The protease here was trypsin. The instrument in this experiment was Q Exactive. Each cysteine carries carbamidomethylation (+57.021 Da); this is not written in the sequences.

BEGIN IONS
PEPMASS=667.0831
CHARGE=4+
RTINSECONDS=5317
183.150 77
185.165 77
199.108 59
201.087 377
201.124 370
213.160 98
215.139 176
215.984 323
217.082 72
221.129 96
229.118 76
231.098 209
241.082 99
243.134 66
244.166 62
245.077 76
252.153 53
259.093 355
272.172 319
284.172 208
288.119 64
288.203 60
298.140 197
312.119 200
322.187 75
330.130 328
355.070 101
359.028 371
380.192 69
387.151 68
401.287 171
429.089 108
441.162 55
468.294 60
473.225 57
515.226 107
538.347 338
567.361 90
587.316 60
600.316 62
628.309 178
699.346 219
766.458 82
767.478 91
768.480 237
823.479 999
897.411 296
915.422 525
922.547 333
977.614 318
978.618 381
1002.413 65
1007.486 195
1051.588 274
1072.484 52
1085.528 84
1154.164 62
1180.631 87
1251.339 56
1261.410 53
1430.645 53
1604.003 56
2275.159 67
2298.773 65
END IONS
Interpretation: TFEHIASEIGAEEAEEVGVEHLLR
Certainty: 99%
Lower-ranked matches: none in contention
Mods: none
Chemical formula: C116H181N31O41
Mass error: +0.1 ppm
Matched intensity: 44%
Cleavages seen: 13 of 23
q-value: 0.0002
Order taken from the database: T1-H4, S7-E8, I9-G10, A11-A14, V19-E20, L23-R24
Identified fragments:
- 823.479: y7
- 915.422: b8
- 538.347: y4
- 922.547: y8
- 330.130: internal AEE
- 897.411: b8-H2O
- 1051.588: y9
- 699.346: b6
- 312.119: internal AEE-H2O
- 628.309: b5
- 401.287: y3
- 515.226: b4
- 221.129: a2
- 1180.631: y10
- 1085.528: b10
- 766.458: y6
- 322.187: internal HIA
- 380.192: internal EHI
- 387.151: internal GAEE
- 288.119: internal ASE
- 600.316: a5
- 288.203: y2